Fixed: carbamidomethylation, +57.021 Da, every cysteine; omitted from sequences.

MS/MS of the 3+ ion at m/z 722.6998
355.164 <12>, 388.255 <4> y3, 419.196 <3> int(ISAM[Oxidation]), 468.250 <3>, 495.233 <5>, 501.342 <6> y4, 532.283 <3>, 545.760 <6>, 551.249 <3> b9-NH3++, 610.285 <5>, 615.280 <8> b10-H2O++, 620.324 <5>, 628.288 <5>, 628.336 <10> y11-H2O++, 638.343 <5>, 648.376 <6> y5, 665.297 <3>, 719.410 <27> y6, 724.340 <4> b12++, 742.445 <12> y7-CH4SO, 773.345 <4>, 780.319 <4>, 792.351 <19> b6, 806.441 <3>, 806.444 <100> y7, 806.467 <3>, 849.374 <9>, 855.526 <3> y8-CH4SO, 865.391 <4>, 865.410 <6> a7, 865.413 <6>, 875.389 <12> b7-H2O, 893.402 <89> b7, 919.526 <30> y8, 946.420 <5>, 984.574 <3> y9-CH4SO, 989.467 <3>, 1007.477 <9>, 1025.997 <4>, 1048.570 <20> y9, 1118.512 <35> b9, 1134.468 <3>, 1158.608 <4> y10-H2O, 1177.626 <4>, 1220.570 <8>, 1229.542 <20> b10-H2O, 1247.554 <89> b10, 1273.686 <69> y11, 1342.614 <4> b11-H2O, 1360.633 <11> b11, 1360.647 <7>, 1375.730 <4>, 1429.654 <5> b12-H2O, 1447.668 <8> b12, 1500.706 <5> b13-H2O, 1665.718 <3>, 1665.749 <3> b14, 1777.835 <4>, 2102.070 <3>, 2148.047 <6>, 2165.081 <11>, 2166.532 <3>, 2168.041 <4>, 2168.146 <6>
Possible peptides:
- IDDREYTPQEISAM[Oxidation]ILQK	almost certain, 99%
Molecular formula: C93H152N24O33S; Calculated mass: 2165.0674 Da; Error: +4.7 ppm; Matched intensity: 78%; Cleavages seen: 9 of 17; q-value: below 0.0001; Source protein: Chaperone protein DnaK (dnaK, A0A3M7LBM4); Protein's organism: Chryseobacterium nematophagum

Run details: Species of origin: Chryseobacterium nematophagum. Conditions of this sample: material: culture supernatant (secreted proteins); time: overnight culture; extract: TCA precipitation. The enzyme used for digestion was trypsin. Instrument = timsTOF HT.